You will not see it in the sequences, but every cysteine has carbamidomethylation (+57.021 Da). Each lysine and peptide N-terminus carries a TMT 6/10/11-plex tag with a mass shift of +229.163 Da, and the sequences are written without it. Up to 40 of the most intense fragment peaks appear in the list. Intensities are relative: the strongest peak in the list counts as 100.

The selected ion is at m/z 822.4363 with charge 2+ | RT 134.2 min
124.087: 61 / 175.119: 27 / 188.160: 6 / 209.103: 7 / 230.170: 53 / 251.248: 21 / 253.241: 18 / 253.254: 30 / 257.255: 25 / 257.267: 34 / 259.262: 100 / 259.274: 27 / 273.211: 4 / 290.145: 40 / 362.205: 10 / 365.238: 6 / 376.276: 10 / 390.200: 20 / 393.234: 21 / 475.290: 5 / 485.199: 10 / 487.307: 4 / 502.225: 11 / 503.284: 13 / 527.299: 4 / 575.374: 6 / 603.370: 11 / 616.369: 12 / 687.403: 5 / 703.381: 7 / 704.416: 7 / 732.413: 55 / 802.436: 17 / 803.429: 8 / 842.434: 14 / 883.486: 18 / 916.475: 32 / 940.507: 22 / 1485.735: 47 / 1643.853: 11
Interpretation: CLLADNILPDDR
Match confidence: almost certain, 99%
Molecular formula: C67[13C]4H119N18[15N]O23S
Mass error: +1.8 ppm
Share of listed intensity explained: 33%
Cleavages seen: 9 of 11
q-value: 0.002
Protein match: Vitellogenin (MGAL_10B083961, A0A8B6F3S5)
Protein positions: 2426-2437
Interpreted peaks: 175.119 y1, 230.170 whole tag, 290.145 y2, 362.205 a1, 390.200 b1, 475.290 a2, 485.199 y4-17, 502.225 y4, 503.284 b2, 616.369 b3, 687.403 b4, 802.436 b5, 842.434 y7, 916.475 b6, 1643.853 parent

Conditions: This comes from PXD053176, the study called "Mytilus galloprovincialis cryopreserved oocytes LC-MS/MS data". Sample origin: Mytilus galloprovincialis. Experimental condition: material: oocytes; multiplexed conditions: seawater control, DMSO 1.5 M, ethylene glycol 1.5 M, each cryoprotectant with flash freezing or monitored slow freezing; fraction: 4. Protease: trypsin. MS/MS acquired on LTQ Orbitrap Elite.